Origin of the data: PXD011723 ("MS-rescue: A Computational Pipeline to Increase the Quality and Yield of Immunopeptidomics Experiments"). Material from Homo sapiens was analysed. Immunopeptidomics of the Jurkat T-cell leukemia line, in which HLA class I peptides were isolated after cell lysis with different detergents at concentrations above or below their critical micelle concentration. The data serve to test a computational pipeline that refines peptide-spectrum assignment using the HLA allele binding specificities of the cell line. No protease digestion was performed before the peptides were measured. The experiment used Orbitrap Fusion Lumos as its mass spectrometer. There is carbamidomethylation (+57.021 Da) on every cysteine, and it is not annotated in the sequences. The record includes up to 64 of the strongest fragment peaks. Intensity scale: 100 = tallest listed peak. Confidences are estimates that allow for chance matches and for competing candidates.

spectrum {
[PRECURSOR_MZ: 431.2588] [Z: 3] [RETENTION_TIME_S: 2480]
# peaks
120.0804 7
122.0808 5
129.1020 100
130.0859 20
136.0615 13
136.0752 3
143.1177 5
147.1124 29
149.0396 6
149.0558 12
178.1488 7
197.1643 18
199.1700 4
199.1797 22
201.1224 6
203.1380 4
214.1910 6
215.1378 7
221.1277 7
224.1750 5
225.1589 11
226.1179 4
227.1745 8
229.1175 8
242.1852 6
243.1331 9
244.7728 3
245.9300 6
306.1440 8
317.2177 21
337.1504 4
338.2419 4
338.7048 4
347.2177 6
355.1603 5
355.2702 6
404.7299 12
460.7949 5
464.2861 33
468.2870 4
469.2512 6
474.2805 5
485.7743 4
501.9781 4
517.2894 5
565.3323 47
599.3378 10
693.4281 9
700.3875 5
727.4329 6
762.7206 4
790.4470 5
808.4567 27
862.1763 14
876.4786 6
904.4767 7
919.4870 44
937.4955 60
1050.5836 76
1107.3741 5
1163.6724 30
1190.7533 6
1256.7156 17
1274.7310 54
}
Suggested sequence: KIIEDKTFGLK
Assignment confidence: 99%
Formula: C60H102N14O17
Precursor neutral mass: 1290.755 Da
Fragment matches:
m/z 147.11: y1
m/z 317.22: y3
m/z 464.29: y4
m/z 565.33: y5
m/z 693.43: y6
m/z 347.22: y6++
m/z 808.46: y7
m/z 404.73: y7++
m/z 937.50: y8
m/z 469.25: y8++
m/z 1050.58: y9
m/z 1163.67: y10
m/z 242.19: b2
m/z 355.27: b3
m/z 599.34: b5
m/z 727.43: b6
m/z 129.10: y1-H2O
m/z 130.09: y1-NH3
m/z 338.70: y6-NH3++
m/z 790.45: y7-H2O
m/z 919.49: y8-H2O
m/z 224.18: b2-H2O
m/z 225.16: b2-NH3
m/z 338.24: b3-NH3
m/z 214.19: a2
m/z 199.18: internal II-CO
m/z 215.14: internal IE-CO
m/z 227.17: internal II
m/z 243.13: internal IE
m/z 306.14: internal TFG
m/z 120.08: imm F